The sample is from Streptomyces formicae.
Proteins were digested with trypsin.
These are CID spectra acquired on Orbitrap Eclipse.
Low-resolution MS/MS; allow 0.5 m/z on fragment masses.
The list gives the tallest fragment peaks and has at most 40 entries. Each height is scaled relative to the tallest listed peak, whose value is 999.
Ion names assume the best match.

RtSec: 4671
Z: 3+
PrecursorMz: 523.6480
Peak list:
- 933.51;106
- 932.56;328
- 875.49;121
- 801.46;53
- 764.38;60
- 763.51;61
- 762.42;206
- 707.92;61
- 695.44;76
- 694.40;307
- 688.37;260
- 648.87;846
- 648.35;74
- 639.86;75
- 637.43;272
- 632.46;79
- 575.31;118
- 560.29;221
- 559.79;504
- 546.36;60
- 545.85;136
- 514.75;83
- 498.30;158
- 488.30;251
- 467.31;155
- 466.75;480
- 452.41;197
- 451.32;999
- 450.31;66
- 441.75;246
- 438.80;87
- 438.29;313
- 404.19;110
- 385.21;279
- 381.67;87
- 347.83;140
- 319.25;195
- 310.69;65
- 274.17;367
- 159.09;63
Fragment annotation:
451.32  y(1)
559.79  b(7)++
466.75  b(6)++
932.56  b(6)
438.29  b(5)++
694.40  y(3)
637.43  y(2)
762.42  b(4)
452.41  y(1) iso1
319.25  y(2)++
347.83  y(3)++
875.49  b(5)
404.19  y(4)++
933.51  b(6) iso1
381.67  b(4)++
695.44  y(3) iso1
159.09  imm W
763.51  b(4) iso1
Ranked matches:
* [+304.2071]-ITDQLGWK[+304.2071] - 99%
Calculated monoisotopic mass: 1567.9219 Da
Error: +0.2 ppm
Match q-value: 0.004
Source protein: UDP-glucose 4-epimerase (KY5_0697c, A0A291Q2J6)
Location: 291-298
Species: Streptomyces formicae